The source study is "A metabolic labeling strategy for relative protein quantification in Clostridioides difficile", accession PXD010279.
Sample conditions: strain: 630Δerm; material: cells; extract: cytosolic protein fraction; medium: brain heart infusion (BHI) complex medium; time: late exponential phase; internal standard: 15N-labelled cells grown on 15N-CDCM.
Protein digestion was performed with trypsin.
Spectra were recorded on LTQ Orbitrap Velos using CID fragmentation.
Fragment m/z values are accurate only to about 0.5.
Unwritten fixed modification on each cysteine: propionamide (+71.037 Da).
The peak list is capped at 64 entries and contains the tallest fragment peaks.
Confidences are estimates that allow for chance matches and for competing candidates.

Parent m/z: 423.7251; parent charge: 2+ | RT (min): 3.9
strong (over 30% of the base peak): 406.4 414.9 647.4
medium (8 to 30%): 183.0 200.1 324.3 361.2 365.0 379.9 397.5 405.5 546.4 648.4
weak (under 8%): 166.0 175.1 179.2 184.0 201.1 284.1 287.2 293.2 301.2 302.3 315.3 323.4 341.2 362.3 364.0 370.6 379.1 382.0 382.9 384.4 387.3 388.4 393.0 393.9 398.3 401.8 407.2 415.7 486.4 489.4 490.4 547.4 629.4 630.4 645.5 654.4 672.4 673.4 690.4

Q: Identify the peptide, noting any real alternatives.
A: AQTGKGER (99%)

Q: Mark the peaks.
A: 414.9 is precursor-18^2+, 647.4 is y6, 546.4 is y5, 324.3 is y6^2+, 648.4 is y6 iso1, 200.1 is b2, 361.2 is y3, 183.0 is b2-17, 388.4 is y7^2+, 672.4 is b7, 175.1 is y1, 547.4 is y5 iso1, 301.2 is b3, 489.4 is y4, 284.1 is b3-17, 362.3 is y3 iso1, 629.4 is y6-18, 673.4 is b7 iso1, 490.4 is y4 iso1